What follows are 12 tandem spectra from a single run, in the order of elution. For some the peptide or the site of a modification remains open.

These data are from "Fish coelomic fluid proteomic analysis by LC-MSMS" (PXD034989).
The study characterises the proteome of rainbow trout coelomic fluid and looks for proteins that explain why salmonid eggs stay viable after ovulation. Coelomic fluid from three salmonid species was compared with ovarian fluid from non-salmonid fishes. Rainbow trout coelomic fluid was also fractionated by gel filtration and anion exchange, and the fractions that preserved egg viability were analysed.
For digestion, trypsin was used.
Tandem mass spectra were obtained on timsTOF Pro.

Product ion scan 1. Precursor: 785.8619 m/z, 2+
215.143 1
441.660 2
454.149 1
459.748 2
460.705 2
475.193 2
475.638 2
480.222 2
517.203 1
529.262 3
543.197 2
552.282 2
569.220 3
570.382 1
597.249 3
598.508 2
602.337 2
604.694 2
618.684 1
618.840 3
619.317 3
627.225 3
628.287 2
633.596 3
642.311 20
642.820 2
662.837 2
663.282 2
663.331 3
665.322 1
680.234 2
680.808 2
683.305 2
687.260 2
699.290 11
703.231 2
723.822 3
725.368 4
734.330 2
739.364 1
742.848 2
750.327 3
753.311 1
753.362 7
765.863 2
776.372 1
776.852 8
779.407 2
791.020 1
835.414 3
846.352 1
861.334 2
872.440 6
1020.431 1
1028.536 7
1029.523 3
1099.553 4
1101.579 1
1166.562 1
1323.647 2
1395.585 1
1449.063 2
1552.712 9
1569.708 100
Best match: SC(cam)SHAGVFHVGGEAR, probability 90%
Fragment assignments: 454.149: b4-H2O, 543.197: b5, 663.282: b13²⁺, 699.290: b7, 725.368: y7, 776.852: precursor-H2O²⁺, 846.352: b8, 872.440: y8, 1028.536: y10, 1099.553: y11, 1323.647: y13

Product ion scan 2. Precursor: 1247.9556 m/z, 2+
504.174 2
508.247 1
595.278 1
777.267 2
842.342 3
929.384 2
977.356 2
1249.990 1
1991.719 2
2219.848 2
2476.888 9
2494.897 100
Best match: DC(cam)LDGTDEANC(cam)ADESC(cam)SSGEFR, probability 90%
Fragment assignments: 504.174: b4, 508.247: y4, 595.278: y5, 777.267: b7, 842.342: y7, 929.384: y8, 977.356: b9, 1991.719: y18, 2219.848: y20, 2494.897: precursor

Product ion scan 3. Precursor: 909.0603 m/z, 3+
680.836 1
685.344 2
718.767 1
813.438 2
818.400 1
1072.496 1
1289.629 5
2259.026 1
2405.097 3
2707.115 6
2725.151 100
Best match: C(cam)C(cam)FNGC(cam)GHVC(cam)IAPYTDKPGVC(cam)PR, probability 90%
Fragment assignments: 680.836: y12²⁺, 685.344: y6, 718.767: b12²⁺, 813.438: y7, 1072.496: y19²⁺, 1289.629: y11, 2405.097: y21, 2725.151: precursor

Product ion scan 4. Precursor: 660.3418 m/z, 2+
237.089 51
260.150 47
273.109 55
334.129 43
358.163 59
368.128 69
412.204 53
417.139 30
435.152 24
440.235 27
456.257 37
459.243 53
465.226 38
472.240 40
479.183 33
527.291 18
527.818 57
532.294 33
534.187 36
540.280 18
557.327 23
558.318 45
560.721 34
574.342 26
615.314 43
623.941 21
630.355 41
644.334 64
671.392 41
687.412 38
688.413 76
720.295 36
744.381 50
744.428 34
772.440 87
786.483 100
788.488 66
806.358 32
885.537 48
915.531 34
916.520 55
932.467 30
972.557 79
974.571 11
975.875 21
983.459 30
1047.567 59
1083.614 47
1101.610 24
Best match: SMESLITVFHR, probability 95%
Fragment assignments: 417.139: b4-H2O, 435.152: b4, 459.243: y3, 558.318: y4, 772.440: y6, 885.537: y7, 972.557: y8, 1083.614: y9-H2O, 1101.610: y9

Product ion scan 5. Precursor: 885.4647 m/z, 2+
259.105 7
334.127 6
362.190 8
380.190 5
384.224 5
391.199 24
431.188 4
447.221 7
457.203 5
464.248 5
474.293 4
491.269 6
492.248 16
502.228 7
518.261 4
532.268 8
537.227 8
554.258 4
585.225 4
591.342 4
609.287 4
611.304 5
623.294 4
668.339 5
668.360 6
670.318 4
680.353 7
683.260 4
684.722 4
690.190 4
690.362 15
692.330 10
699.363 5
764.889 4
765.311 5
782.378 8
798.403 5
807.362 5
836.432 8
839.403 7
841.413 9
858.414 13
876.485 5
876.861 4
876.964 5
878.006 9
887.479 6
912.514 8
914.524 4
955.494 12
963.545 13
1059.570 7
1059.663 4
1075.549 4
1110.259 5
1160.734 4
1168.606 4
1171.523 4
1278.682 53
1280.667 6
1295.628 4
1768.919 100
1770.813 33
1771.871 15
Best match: VQYTPM(ox)APGSYLVSIK, probability 60%
Fragment assignments: 391.199: b3, 464.248: a4, 492.248: b4, 518.261: int(PGSYL), 690.362: y13²⁺, 807.362: b7, 876.964: precursor-NH3²⁺, 963.545: y9, 1278.682: y12

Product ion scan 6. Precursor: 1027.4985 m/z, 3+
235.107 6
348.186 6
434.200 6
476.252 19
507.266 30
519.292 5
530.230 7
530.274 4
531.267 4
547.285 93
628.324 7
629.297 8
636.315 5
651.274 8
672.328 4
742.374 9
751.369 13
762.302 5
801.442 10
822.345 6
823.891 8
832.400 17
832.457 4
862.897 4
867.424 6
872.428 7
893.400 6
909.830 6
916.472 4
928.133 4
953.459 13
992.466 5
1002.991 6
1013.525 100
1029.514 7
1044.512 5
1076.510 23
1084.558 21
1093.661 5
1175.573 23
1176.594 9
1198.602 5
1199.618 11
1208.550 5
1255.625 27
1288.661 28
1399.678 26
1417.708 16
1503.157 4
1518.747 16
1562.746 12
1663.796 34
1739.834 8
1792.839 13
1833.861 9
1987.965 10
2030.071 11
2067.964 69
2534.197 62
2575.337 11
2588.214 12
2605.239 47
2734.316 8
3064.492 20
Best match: SFLQAPM(ox)EGVVLETYGSGNAPDNQADLLK, probability 99%
Fragment assignments: 235.107: b2, 348.186: b3, 476.252: b4, 507.266: y9²⁺, 519.292: a5, 530.230: int(PM(ox)EGV), 547.285: b5, 628.324: y12²⁺, 629.297: int(PM(ox)EGVV), 801.442: y7, 823.891: y16-NH3²⁺, 832.400: y16²⁺, 916.472: y8, 953.459: y18²⁺, 1002.991: y19²⁺, 1013.525: y9, 1076.510: b10, 1084.558: y10, 1175.573: b11, 1198.602: y11, 1255.625: y12, 1288.661: b12, 1399.678: y14, 1417.708: b13, 1518.747: b14, 1562.746: y15, 1663.796: y16, 1792.839: y17, 1987.965: y19-NH3, 2067.964: b20, 2534.197: y24, 2588.214: y25-NH3, 2605.239: y25

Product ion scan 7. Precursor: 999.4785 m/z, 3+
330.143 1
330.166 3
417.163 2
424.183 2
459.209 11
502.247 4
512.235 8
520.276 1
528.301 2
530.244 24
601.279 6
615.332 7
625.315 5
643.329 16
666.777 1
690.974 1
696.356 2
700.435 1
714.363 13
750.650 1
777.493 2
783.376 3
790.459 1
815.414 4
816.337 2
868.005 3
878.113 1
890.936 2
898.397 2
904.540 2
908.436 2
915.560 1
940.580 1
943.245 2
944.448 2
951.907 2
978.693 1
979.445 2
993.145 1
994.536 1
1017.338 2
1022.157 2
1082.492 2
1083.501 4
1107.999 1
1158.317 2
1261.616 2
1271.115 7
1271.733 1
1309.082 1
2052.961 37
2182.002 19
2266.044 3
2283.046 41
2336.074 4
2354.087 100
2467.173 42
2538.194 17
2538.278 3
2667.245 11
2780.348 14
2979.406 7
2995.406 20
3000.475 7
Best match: SELEAIATEPVETHVYTVEDFDAFQR, probability 90%
Fragment assignments: 330.166: b3, 459.209: b4, 502.247: a5, 512.235: b5-H2O, 530.244: b5, 615.332: a6, 625.315: b6-H2O, 643.329: b6, 696.356: b7-H2O, 714.363: b7, 783.376: y6, 815.414: b8, 898.397: y7, 944.448: b9, 1082.492: y18-H2O²⁺, 2052.961: y17, 2182.002: y18, 2266.044: y19-NH3, 2283.046: y19, 2336.074: y20-H2O, 2354.087: y20, 2467.173: y21, 2538.194: y22, 2667.245: y23, 2780.348: y24

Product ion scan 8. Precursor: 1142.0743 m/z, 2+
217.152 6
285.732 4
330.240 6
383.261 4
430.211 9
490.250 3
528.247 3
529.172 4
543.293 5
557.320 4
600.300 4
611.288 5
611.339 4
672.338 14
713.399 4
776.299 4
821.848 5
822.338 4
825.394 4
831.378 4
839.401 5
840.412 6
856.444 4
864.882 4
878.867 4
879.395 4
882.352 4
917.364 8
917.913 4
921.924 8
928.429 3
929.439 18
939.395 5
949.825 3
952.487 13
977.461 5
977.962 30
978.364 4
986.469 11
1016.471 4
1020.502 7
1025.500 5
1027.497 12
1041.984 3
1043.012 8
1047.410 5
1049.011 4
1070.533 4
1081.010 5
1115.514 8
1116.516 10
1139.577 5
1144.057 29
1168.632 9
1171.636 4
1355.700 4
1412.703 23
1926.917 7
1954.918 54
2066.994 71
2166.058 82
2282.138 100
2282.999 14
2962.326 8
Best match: VVIAC(cam)EQEWPVHYGGDIIVV, probability 99%
Fragment assignments: 217.152: y2, 330.240: y3, 383.261: b4, 543.293: b5, 611.288: int(PVHYGG), 672.338: b6, 929.439: b8, 977.461: b17²⁺, 977.962: y17-NH3²⁺, 986.469: y17²⁺, 1025.500: b18-NH3²⁺, 1043.012: y18²⁺, 1115.514: b9, 1116.516: b9 isotope, 1168.632: y11, 1954.918: y17-NH3, 2066.994: b18, 2166.058: b19

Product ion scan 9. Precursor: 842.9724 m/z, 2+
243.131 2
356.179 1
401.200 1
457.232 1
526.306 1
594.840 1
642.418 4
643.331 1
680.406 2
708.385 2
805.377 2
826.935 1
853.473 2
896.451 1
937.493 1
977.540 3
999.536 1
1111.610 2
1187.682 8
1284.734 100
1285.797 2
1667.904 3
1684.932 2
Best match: LEGTPPLGMFPLTLAK, probability 90%
Fragment assignments: 243.131: b2, 401.200: b4, 642.418: y6, 708.385: b7, 896.451: b9, 977.540: y9, 1187.682: y11, 1284.734: y12, 1684.932: precursor

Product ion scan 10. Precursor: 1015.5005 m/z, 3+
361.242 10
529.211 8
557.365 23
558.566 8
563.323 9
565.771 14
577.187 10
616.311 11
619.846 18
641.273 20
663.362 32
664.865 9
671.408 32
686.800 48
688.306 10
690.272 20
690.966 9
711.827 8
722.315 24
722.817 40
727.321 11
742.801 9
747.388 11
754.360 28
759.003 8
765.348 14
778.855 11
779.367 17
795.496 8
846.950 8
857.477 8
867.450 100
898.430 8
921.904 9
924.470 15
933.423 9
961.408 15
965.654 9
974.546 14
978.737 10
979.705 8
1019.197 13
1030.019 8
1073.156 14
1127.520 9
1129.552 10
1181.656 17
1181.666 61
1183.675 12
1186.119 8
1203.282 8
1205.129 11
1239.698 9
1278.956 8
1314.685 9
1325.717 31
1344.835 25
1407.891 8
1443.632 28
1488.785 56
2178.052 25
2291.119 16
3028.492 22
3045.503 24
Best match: DPEGELLLGGM(ox)DEALYSGPINWNPVTLK, probability 90%
Fragment assignments: 361.242: y3, 557.365: y5, 619.846: y11²⁺, 641.273: b6, 663.362: y12²⁺, 671.408: y6, 754.360: b7, 857.477: y7, 867.450: b8, 924.470: b9, 1181.666: y10, 1314.685: y24-H2O²⁺, 1325.717: y12, 1443.632: b14, 1488.785: y13, 2178.052: y20, 2291.119: y21

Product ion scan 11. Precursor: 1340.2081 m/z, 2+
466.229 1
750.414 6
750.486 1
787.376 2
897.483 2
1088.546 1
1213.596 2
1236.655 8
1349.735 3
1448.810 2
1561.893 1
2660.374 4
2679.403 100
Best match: LETATVGDETTIVLPELFPLTTYR, probability 90%
Fragment assignments: 750.414: y6, 787.376: b8, 897.483: y7, 1213.596: b12-H2O, 1236.655: y10, 1349.735: y11, 1448.810: y12, 1561.893: y13, 2679.403: precursor

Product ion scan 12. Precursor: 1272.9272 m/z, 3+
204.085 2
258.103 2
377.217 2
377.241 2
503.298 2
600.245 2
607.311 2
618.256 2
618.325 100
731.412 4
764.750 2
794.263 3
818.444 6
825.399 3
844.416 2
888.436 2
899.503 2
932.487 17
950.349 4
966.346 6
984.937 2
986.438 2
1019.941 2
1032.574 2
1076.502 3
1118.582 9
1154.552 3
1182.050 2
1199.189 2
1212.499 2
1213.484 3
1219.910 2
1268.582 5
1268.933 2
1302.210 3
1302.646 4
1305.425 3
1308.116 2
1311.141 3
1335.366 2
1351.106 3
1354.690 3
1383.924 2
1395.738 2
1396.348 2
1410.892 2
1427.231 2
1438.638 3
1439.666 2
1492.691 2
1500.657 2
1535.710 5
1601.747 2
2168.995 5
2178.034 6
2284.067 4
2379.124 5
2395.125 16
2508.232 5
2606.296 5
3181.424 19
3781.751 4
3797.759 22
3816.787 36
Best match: GSDNDASM(ox)TAFVLIAMQEASLLC(cam)EQSVNSLPGSMVK, probability 90%
Fragment assignments: 377.217: y3, 618.325: y6, 731.412: y7, 794.263: b8, 818.444: y8, 932.487: y9, 966.346: b10, 1118.582: y11, 1154.552: y21²⁺, 1212.499: b12, 1438.638: b14, 1492.691: b15-NH3, 1535.710: y14, 2168.995: b21, 2379.124: y22, 3181.424: b30-H2O, 3816.787: precursor